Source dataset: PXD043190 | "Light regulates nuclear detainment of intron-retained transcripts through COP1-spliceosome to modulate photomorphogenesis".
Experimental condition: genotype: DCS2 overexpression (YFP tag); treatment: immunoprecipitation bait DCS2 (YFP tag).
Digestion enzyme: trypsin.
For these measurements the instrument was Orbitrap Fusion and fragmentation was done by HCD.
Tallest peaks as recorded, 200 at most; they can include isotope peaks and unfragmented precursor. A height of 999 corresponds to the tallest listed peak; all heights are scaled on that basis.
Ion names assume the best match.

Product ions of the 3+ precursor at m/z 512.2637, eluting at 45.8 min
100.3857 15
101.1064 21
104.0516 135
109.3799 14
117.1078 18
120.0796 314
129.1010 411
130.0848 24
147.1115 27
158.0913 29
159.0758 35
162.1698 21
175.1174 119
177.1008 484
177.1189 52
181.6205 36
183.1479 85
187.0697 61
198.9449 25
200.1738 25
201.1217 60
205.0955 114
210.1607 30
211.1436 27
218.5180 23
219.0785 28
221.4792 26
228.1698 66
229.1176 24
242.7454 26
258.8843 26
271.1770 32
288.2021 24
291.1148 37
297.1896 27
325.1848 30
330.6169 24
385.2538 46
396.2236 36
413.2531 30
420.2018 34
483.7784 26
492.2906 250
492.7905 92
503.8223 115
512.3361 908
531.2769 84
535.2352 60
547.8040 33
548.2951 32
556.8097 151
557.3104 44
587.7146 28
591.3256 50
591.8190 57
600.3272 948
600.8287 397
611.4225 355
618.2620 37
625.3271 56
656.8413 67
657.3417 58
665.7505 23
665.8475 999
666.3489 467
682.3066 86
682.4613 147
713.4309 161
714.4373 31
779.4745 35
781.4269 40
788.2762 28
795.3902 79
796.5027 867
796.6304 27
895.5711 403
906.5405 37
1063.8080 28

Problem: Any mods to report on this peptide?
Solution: Modifications to report: none.

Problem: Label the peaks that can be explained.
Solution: 175.1174: y1 +R, 288.2021: y2 +L, 713.4309: y6, 492.2906: y8^2+ +NR, 556.8097: y9^2+ +E, 600.3272: y10^2+ +S, 665.8475: y11^2+ +M, 205.0955: b2 +GF, 158.0913: y1-NH3, 271.1770: y2-NH3, 483.7784: y8-NH3^2+, 547.8040: y9-H2O^2+, 548.2951: y9-NH3^2+, 591.3256: y10-H2O^2+, 591.8190: y10-NH3^2+, 656.8413: y11-H2O^2+, 177.1008: a2, 219.0785: internal MS, 325.1848: internal PVQ, 104.0516: M immonium, 120.0796: F immonium, 492.7905: y8^2+ 13C, 557.3104: y9^2+ 13C, 600.8287: y10^2+ 13C, 657.3417: y11-H2O^2+ 13C, 666.3489: y11^2+ 13C, 714.4373: y6 13C

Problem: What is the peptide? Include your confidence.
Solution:
1) GFMSENRPVQTLR [0.99]